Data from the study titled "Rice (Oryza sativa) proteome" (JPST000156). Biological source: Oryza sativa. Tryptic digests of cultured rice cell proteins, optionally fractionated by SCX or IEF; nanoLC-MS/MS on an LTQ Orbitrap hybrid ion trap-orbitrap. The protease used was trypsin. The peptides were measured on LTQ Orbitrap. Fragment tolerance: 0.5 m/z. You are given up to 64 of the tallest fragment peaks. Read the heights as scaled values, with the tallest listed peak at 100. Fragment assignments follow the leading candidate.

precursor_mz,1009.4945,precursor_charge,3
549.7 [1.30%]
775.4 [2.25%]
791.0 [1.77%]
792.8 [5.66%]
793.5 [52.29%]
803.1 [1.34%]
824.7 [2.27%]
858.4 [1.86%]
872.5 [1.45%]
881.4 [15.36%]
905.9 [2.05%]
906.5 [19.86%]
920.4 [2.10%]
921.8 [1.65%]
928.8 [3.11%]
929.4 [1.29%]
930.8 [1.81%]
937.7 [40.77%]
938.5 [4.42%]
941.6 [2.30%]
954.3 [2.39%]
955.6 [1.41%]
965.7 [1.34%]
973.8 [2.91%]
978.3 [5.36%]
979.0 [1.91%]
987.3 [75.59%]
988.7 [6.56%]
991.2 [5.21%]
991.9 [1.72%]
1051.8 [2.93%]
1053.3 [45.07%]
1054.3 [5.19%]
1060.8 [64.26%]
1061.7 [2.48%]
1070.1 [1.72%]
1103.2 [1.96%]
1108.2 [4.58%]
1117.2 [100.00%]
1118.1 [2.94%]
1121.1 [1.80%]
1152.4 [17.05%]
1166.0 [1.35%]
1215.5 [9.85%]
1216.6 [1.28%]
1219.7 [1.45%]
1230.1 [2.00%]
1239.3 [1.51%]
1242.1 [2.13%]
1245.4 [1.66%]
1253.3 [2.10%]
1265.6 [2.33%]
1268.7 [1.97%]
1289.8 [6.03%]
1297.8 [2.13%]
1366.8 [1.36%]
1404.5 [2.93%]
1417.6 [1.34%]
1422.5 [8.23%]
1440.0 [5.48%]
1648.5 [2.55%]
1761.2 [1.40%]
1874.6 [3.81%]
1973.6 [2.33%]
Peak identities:
mz,ion
1117.2,b21 2+
987.3,b19 2+
1060.8,b20 2+
793.5,y7
1053.3,y9
937.7,b18 2+
906.5,y8
1152.4,y10
881.4,b17 2+
1422.5,b14
1289.8,b24 2+
978.3,b19-H2O 2+
1054.3,y9 M+1
1874.6,b18
928.8,b18-H2O 2+
1051.8,b20-H2O 2+
1404.5,b14-H2O
1648.5,b16
1973.6,b19
1265.6,y11
824.7,b16 2+
920.4,b9
Shortlist:
1) LDTSGGFLESNEGDPELLVFIPFTSDVK [high, 90%]
Chemical formula: C137H208N30O47 | Calculated monoisotopic mass: 3025.4808 Da | Share of listed intensity explained: 82% | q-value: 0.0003 | Protein: Os01g0559000 protein (B1144D11.37-1, A0A8J8YJH4) | Protein positions: 51-78 | Taxon: Oryza sativa